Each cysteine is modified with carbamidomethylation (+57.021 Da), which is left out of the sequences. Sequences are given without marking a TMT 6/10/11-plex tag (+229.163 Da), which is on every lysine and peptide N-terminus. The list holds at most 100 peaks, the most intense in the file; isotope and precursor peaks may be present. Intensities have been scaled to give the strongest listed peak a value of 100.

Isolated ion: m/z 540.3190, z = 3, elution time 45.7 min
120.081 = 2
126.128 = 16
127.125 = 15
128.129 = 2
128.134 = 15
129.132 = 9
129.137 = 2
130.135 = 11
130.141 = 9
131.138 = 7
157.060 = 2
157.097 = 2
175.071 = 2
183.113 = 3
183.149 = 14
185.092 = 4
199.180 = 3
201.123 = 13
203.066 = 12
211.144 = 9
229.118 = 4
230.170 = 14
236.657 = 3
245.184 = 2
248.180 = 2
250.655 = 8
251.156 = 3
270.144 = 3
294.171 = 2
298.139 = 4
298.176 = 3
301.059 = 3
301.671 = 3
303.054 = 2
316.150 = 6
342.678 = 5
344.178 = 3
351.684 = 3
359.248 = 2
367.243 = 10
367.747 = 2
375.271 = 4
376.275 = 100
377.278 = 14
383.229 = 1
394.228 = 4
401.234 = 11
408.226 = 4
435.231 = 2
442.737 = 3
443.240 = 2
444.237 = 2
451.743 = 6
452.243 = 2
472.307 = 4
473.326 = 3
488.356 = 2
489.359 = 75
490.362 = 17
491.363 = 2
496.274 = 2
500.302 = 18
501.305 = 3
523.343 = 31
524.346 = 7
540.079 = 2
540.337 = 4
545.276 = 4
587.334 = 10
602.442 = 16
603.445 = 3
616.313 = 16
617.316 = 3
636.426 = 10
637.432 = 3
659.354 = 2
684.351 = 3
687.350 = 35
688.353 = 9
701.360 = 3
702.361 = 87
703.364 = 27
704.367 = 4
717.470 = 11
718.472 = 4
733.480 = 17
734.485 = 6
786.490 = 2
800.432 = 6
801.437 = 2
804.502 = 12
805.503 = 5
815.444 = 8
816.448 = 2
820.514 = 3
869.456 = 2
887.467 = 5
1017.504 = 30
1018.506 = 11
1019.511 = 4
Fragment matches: 376.275 [y1 +K], 489.359 [y2 +L], 245.184 [y2++], 602.442 [y3 +L], 717.470 [y4 +D], 804.502 [y5 +S], 401.234 [b3 +GGG], 500.302 [b4 +V], 587.334 [b5 +S], 702.361 [b6 +D], 815.444 [b7 +I], 1017.504 [b9 +SD], 359.248 [y1-NH3], 786.490 [y5-H2O], 684.351 [b6-H2O], 472.307 [a4], 157.097 [GV internal], 175.071 [SD-CO internal], 183.113 [IS-H2O internal], 201.123 [IS internal], 203.066 [SD internal], 229.118 [DI internal], 298.139 [SDI-H2O internal], 316.150 [SDI internal], 230.170 [cleaved tag], 126.128 [reporter], 127.125 [reporter], 128.129 [reporter], 128.134 [reporter], 129.132 [reporter], 129.137 [reporter], 130.135 [reporter], 130.141 [reporter], 131.138 [reporter], 377.278 [y1 isotope], 490.362 [y2 isotope], 491.363 [y2 2nd isotope], 501.305 [b4 isotope], 603.445 [y3 isotope], 703.364 [b6 isotope], 704.367 [b6 2nd isotope], 718.472 [y4 isotope], 805.503 [y5 isotope], 816.448 [b7 isotope], 1018.506 [b9 isotope], 1019.511 [b9 2nd isotope]
Likeliest peptide: GGGVSDISDLLK
Chance of being right: 0.99
Modifications: only the fixed ones | Formula: C65[13C]8H125N15[15N]2O23 | Backbone bonds with an ion: 9 of 11 | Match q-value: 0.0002 | From protein: Uncharacterized protein (DQK91_02230, A0A6P1ZN31) | Position in protein: 106-117 | Protein's organism: Oceanidesulfovibrio marinus | Order not shown by the fragments: G1-G3

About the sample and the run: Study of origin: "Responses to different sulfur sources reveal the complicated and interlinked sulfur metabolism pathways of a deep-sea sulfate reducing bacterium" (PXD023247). The sample originates from Oceanidesulfovibrio marinus. Experimental condition: run type: fraction series; strain: CS1; material: cells. Proteins were cut into peptides with trypsin. Instrument = Q Exactive Plus; fragmentation = HCD.